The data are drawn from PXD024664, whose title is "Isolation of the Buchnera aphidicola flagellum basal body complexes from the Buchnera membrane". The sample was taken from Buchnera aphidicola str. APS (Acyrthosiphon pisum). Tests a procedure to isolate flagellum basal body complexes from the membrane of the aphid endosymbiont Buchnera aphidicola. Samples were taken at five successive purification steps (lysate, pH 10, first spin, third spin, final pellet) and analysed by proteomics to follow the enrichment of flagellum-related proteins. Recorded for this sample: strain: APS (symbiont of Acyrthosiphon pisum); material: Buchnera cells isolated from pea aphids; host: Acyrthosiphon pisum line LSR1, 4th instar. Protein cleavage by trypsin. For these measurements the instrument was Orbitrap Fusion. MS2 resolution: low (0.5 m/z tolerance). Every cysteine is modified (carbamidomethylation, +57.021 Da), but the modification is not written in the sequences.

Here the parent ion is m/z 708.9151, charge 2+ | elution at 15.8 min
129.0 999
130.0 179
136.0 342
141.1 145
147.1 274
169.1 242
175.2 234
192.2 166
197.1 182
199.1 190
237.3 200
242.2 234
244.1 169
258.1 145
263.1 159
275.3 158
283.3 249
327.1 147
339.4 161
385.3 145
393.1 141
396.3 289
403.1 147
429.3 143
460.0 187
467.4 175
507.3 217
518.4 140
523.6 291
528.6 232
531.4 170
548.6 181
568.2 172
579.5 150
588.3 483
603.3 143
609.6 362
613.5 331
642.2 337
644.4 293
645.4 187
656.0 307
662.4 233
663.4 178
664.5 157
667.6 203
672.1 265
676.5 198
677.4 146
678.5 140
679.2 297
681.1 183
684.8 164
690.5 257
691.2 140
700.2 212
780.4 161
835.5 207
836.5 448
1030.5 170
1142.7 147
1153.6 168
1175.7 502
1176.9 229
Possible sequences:
1. KIPANIVYQDKK | 99%
Elemental formula: C65H109N17O18; Theoretical neutral mass: 1415.8136 Da; Mass error: +1.4 ppm; Cleavages seen: 6 of 11; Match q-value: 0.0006; Precursor neutral mass: 1415.816 Da; Stretches of unproven order: K1-I2, A4-I6, V7-Y8, Q9-D10
Annotation:
129.0 999 y1-H2O
130.0 179 unknown
136.0 342 Imm-Y
141.1 145 unknown
147.1 274 y1
169.1 242 unknown
175.2 234 unknown
192.2 166 unknown
197.1 182 unknown
199.1 190 unknown
237.3 200 unknown
242.2 234 b2
244.1 169 unknown
258.1 145 y2-NH3
263.1 159 unknown
275.3 158 y2
283.3 249 unknown
327.1 147 unknown
339.4 161 b3
385.3 145 unknown
393.1 141 unknown
396.3 289 unknown
403.1 147 unknown
429.3 143 unknown
460.0 187 unknown
467.4 175 unknown
507.3 217 b5-NH3
518.4 140 y4
523.6 291 unknown
528.6 232 unknown
531.4 170 unknown
548.6 181 unknown
568.2 172 unknown
579.5 150 unknown
588.3 483 y10++
603.3 143 unknown
609.6 362 unknown
613.5 331 unknown
642.2 337 unknown
644.4 293 unknown
645.4 187 unknown
656.0 307 unknown
662.4 233 unknown
663.4 178 unknown
664.5 157 unknown
667.6 203 unknown
672.1 265 unknown
676.5 198 unknown
677.4 146 unknown
678.5 140 unknown
679.2 297 unknown
681.1 183 unknown
684.8 164 unknown
690.5 257 unknown
691.2 140 unknown
700.2 212 prec-H2O++
780.4 161 y6
835.5 207 unknown
836.5 448 unknown
1030.5 170 unknown
1142.7 147 b10
1153.6 168 unknown
1175.7 502 y10
1176.9 229 y10 M+1